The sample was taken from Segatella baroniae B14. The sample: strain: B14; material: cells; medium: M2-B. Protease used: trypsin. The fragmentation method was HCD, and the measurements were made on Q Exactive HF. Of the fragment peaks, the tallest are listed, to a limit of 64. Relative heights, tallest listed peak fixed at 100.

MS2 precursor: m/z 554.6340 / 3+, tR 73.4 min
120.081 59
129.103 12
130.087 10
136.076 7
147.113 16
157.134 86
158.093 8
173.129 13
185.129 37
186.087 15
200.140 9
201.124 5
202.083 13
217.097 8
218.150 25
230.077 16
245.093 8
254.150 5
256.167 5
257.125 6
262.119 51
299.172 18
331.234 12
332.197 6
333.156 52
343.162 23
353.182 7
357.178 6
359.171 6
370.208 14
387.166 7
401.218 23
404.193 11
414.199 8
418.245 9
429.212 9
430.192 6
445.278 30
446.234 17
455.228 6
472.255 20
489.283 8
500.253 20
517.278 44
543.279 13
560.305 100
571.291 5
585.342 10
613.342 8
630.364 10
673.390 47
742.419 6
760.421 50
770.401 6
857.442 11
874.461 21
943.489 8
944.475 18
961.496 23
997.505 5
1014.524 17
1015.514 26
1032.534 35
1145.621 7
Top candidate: ALFNAIASNSIDNLAK - firm
Formula: C73H120N20O24 | Calculated mass: 1660.8784 Da | Precursor mass error: +1.0 ppm | Cleavages seen: 13 of 15 | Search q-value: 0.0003 | Organism: Segatella baroniae | Observed mass: 1660.880 Da | Order taken from the database: A1-L2, N4-A5
Fragment ions: y(1) 147.113, y(2) 218.150, y(3) 331.234, y(4) 445.278, y(5) 560.305, y(6) 673.390, y(7) 760.421, y(8) 874.461, y(9) 961.496, y(10) 1032.534, y(11) 1145.621, b(2) 185.129, b(3) 332.197, b(5) 517.278, b(6) 630.364, y(1)-H2O 129.103, y(1)-NH3 130.087, y(2)-H2O 200.140, y(2)-NH3 201.124, y(5)-NH3 543.279, y(8)-NH3 857.442, y(9)-H2O 943.489, y(9)-NH3 944.475, y(10)-H2O 1014.524, y(10)-NH3 1015.514, b(4)-NH3 429.212, b(5)-NH3 500.253, b(6)-NH3 613.342, a(2) 157.134, a(5) 489.283, internal-NA-CO 158.093, internal-NA 186.087, internal-SN 202.083, internal-DN 230.077, internal-AIA 256.167, internal-FN 262.119, internal-NAI 299.172, internal-FNA 333.156, internal-IDN 343.162, internal-NAIA 370.208, internal-DNLA 414.199, internal-NSID 430.192, F immonium 120.081